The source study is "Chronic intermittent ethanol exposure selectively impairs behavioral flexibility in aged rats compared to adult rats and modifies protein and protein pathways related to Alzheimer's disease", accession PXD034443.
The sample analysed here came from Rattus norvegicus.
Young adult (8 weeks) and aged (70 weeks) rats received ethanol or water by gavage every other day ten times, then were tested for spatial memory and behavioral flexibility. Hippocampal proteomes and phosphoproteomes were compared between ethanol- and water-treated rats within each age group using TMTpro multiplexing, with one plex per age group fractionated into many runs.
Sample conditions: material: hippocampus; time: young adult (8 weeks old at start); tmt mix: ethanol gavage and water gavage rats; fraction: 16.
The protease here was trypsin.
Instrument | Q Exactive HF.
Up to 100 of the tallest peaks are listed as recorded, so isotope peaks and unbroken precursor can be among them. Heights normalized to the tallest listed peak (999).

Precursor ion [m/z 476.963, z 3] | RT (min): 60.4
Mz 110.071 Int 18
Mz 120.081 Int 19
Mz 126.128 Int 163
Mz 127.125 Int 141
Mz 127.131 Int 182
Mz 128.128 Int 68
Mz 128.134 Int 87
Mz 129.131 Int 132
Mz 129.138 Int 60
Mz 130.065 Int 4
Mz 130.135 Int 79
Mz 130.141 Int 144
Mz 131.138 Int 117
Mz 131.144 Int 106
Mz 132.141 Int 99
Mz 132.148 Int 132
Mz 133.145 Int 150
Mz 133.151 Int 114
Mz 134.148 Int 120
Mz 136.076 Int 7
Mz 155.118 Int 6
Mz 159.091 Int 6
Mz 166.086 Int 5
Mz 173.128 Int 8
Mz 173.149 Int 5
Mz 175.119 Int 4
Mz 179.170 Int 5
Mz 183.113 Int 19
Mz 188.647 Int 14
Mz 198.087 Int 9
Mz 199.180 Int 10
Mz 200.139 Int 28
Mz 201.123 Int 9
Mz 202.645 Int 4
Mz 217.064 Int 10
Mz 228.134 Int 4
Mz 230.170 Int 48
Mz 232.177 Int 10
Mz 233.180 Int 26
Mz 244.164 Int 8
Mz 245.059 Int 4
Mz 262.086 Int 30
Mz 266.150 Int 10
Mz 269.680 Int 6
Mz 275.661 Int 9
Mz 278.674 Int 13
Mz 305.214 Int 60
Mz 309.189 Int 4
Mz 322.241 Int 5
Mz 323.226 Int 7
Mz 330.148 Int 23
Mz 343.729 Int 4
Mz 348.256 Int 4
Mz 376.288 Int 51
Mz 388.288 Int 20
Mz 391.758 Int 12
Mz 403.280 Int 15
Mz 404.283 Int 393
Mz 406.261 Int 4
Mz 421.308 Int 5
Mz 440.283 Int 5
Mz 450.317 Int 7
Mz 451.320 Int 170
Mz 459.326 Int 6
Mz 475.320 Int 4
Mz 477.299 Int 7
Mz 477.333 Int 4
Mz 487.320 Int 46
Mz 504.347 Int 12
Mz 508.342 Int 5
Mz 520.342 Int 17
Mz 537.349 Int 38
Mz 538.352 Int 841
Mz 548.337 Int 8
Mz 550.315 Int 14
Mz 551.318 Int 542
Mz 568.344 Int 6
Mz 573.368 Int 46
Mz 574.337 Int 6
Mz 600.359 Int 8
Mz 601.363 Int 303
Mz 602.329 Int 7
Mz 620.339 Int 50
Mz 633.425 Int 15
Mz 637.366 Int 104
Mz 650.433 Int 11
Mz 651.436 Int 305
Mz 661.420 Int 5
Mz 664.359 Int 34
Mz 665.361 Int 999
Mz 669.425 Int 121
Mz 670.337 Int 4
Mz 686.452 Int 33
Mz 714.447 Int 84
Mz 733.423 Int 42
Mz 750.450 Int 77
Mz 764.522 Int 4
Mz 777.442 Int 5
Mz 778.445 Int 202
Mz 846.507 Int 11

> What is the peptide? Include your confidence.
[TMTpro]-VM[Oxidation]NLISK[TMTpro] - 0.99

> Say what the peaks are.
y1+ = 451.320 | y2+ = 538.352 | y2++ = 269.680 | y3+ = 651.436 | y4+ = 764.522 | b1+ = 404.283 | b2+ = 551.318 | b3+ = 665.361 | b4+ = 778.445 | y2-H2O+ = 520.342 | y3-H2O+ = 633.425 | b2-CH4SO+ = 487.320 | b3-CH4SO+ = 601.363 | b4-CH4SO+ = 714.447 | a1+ = 376.288 | a3+ = 637.366 | a4+ = 750.450 | int(IS-CO) = 173.128 | int(IS-H2O) = 183.113 | int(NL-CO) = 200.139 | int(IS) = 201.123 | int(NL) = 228.134 | int(M[Oxidation]N) = 262.086 | tag ion = 305.214 | tag reporter = 126.128 | tag reporter = 127.125 | tag reporter = 127.131 | tag reporter = 128.128 | tag reporter = 128.134 | tag reporter = 129.131 | tag reporter = 129.138 | tag reporter = 130.135 | tag reporter = 130.141 | tag reporter = 131.138 | tag reporter = 131.144 | tag reporter = 132.141 | tag reporter = 132.148 | tag reporter = 133.145 | tag reporter = 133.151 | tag reporter = 134.148